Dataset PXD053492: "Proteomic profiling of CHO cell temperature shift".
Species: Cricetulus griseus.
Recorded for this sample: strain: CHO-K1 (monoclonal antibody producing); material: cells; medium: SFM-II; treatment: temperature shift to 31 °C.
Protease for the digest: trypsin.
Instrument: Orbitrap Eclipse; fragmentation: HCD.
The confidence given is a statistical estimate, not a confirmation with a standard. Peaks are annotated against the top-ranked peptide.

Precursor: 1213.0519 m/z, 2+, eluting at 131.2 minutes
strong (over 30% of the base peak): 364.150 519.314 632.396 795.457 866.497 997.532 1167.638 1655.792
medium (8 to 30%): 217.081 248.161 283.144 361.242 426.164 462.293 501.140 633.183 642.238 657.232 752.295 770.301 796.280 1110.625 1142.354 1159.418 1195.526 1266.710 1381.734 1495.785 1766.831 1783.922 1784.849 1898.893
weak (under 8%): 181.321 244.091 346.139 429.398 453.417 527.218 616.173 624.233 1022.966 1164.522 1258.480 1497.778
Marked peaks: y2 248.161, y3 361.242, y4 462.293, y5 519.314, y6 632.396, y7 795.457, y8 866.497, y9 997.532, y10 1110.625, y11 1167.638, y12 1266.710, y13 1381.734, y14 1495.785, y15 1655.792, y17 1898.893, b2 217.081, b3 364.150, b4 527.218, b5 642.238, b6 770.301, b9 1159.418, b10 1258.480, y16-NH3 1766.831, y18-NH3 2+ 1022.966, b3-H2O 346.139, b5-H2O 624.233, b6-H2O 752.295, b9-NH3 1142.354, int. DQ 244.091, int. DFY 426.164
Peptide: TDFYDQC(+57.02)NDVGLMAYLGTITK
Reliability: confident
Modified residues: carbamidomethylation on C7 | Molecular formula: C106H161N25O36S2 | Precursor mass error: -3.5 ppm | Observed mass: 2424.089 Da | Order taken from the database: T1-D2, T20-K21